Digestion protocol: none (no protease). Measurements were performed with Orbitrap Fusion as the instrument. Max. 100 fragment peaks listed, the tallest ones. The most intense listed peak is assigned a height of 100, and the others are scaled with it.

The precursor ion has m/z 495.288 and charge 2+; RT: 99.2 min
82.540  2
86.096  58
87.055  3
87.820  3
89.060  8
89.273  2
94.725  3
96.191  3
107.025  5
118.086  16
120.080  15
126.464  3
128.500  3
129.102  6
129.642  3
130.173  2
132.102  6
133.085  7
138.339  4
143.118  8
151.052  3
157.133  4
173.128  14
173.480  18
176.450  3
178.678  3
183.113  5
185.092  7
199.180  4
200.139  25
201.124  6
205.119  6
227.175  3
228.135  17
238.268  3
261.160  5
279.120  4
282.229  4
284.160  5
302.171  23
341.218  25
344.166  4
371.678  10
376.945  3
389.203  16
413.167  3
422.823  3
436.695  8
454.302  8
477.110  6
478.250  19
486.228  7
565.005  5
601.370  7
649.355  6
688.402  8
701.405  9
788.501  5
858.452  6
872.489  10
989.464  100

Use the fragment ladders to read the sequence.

Neutral mass 988.561 Da (precursor m/z 495.288, 2+).

y ladder, read from the C-terminal end, beginning with water plus a proton (19.018):
y1 118.086: +99.068 = V
y2 205.119: +87.033 = S
y3 302.171: +97.052 = P
y4 389.203: +87.032 = S
y6 649.355: +260.152 = a mass that would fit F + L/I
End of the y ladder to MH+: 340.21 = a gap that this step does not resolve

Start at 1.007 (a proton) and follow the b series from the N-terminus:
b2 228.135: +227.128 = a mass that would fit A + R, or L/I + N, or Q + V
b3 341.218: +113.083 = L/I
b4 454.302: +113.084 = L/I
b5 601.370: +147.068 = F
b6 688.402: +87.032 = S
b8 872.489: +184.087 = a mass that would fit P + S
Final b -> MH+ less water: 99.07 = V

What the steps support is [227.128 Da]LLFSPSV; they leave the rest open. Mass does not tell L from I, so L stands for either.

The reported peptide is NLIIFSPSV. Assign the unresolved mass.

227.128 Da is NL, whose residues add up to 227.127.
Peptide mass: 988.559 Da (calculated).

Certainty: 99%
Peak identities:
- immonium L/I, 86.096
- a1, 87.055
- y1, 118.086
- immonium F, 120.080
- int SP, 185.092
- int LI-CO, 199.180
- a2, 200.139
- y2, 205.119
- int LI, 227.175
- b2, 228.135
- int IF, 261.160
- y3-H2O, 284.160
- y3, 302.171
- b3, 341.218
- y4, 389.203
- b4, 454.302
- b5, 601.370
- y6, 649.355
- b6, 688.402
- b8, 872.489